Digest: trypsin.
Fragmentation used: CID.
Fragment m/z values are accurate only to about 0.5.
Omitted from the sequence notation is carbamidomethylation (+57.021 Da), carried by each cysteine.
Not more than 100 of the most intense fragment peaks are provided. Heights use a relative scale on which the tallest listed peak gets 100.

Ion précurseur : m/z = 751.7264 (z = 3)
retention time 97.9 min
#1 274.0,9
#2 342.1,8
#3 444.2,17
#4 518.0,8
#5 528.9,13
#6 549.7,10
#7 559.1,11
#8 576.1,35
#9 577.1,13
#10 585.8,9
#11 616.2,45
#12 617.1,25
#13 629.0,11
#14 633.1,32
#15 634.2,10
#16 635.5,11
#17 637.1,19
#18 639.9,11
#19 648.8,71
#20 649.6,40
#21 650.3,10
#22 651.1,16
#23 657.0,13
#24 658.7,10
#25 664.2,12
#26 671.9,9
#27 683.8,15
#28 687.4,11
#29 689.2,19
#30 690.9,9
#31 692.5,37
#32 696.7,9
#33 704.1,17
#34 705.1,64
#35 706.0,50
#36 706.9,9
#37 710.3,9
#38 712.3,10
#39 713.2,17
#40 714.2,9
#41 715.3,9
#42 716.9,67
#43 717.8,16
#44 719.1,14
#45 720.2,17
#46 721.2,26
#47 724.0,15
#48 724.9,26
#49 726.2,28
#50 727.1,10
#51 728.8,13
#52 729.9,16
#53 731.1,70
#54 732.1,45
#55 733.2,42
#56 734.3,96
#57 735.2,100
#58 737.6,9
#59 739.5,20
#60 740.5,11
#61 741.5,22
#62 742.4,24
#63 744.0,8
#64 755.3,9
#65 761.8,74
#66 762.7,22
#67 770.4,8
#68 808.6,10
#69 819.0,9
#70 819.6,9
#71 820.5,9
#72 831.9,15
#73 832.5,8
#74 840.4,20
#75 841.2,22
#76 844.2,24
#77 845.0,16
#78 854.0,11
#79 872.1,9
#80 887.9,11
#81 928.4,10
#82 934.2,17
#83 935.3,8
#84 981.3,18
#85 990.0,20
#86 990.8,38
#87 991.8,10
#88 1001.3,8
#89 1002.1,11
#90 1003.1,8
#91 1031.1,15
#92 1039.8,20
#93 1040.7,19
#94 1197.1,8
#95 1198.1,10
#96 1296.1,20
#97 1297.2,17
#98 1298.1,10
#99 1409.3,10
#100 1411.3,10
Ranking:
  MPTFFETFPVVLIDGDGIVR 99%
Elemental formula: C106H161N23O29S
Precursor error: +1.0 ppm
Share of listed intensity explained: 25%
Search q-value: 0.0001
Precursor neutral mass: 2252.157 Da
Order not fixed by the main ion series: M1-F8, P9-V10, G17-I18
What each peak is:
274.0 y2
444.2 y4
528.9 y10^2
559.1 y5
616.2 y6
648.8 b11^2
705.1 b12^2
713.2 y7-H2O
714.2 y7-H2O isotope
731.1 y7
761.8 b13^2
844.2 y8
845.0 y8 isotope
990.8 b18^2
1001.3 b8
1039.8 b19^2